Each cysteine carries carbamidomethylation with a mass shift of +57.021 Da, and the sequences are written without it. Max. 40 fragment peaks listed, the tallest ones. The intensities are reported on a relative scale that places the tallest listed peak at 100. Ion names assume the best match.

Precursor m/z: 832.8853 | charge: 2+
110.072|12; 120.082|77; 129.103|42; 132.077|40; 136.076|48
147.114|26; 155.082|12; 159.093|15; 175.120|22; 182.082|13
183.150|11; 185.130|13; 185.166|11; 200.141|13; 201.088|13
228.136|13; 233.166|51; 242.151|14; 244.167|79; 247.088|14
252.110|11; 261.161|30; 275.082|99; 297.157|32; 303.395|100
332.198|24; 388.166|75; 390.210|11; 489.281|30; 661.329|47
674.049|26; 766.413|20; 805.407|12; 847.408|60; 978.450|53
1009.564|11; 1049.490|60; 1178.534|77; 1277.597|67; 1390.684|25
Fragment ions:
y_1 +R	175.120
y_3 +NT	390.210
y_4 +V	489.281
y_6 +GD	661.329
y_7 +W	847.408
y_8 +M	978.450
y_9 +A	1049.490
y_10 +E	1178.534
y_11 +V	1277.597
y_12 +I	1390.684
b_2 +NC	275.082
b_3 +I	388.166
a_2	247.088
int. EA	201.088
Imm-W	159.093
Match: NCIVEAMWGDVNTR (99%)
Modified residues: only the fixed ones; Mass error: +6.8 ppm; Matched intensity: 47%; Source protein: Ubiquinol-cytochrome c reductase complex assembly factor 1 (Uqcc1, Q9VRZ7); Residues: 148-161; Organism: Drosophila melanogaster

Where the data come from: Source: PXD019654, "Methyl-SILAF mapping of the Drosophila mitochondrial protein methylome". The analysed material came from Drosophila melanogaster. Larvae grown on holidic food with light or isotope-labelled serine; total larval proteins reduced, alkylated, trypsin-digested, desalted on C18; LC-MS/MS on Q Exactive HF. The enzyme used for digestion was trypsin. The experiment used HCD for fragmentation.